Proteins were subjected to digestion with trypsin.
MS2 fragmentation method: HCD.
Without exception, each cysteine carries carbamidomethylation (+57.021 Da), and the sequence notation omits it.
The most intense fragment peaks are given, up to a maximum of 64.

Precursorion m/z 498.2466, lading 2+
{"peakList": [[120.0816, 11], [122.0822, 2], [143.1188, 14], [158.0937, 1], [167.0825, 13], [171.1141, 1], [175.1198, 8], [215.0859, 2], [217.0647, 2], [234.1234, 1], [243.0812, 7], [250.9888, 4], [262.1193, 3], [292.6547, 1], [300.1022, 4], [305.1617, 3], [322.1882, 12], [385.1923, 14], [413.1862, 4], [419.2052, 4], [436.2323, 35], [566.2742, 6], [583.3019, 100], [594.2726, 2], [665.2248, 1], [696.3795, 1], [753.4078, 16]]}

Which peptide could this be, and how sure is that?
{"[Gln->pyro-Glu]-QMGLFNFR": "near certain"}

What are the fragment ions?
mz,ion
120.0816,imm F
143.1188,internal-GL-CO
158.0937,y1-NH3
171.1141,internal-GL
175.1198,y1
215.0859,a2
234.1234,internal-FN-CO
243.0812,b2
262.1193,internal-FN
300.1022,b3
305.1617,y2-NH3
322.1882,y2
385.1923,a4
413.1862,b4
419.2052,y3-NH3
436.2323,y3
566.2742,y4-NH3
583.3019,y4
696.3795,y5
753.4078,y6

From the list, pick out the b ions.
b2, b3 and b4.